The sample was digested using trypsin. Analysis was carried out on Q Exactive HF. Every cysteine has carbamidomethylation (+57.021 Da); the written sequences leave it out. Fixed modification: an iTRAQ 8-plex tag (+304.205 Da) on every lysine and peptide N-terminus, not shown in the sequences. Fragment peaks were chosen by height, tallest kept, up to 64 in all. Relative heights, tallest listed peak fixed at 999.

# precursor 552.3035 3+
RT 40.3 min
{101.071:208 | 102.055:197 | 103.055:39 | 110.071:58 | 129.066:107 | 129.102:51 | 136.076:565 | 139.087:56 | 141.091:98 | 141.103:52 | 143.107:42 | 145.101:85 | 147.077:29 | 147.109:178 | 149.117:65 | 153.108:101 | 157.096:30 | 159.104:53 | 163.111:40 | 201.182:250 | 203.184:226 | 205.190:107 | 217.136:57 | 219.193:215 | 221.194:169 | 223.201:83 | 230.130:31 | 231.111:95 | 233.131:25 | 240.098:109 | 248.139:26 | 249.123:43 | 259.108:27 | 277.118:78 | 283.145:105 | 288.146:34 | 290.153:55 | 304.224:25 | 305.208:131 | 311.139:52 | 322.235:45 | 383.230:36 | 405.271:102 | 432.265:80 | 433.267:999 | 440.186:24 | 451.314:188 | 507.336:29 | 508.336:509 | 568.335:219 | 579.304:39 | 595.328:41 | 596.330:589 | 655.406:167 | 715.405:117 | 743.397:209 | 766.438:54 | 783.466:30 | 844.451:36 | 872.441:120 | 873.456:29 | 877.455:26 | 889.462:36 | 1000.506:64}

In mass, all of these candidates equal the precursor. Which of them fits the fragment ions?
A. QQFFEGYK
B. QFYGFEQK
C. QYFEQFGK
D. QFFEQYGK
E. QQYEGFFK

C, namely QYFEQFGK. b and y ions matched: 2 for A, 3 for B, 9 for C, 3 for D and 2 for E.

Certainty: firm, 99%
Identified fragments: y1 (451.314) | y2 (508.336) | y3 (655.406) | y4 (783.466) | b1 (433.267) | b2 (596.330) | b3 (743.397) | b4 (872.441) | b5 (1000.506) | y4-NH3 (766.438) | b2-NH3 (579.304) | a1 (405.271) | a2 (568.335) | a3 (715.405) | int FE-CO (249.123) | int FE-H2O (259.108) | int FE (277.118) | int YF-CO (283.145) | int YF (311.139) | Q immonium (101.071) | E immonium (102.055) | Y immonium (136.076) | intact tag (305.208)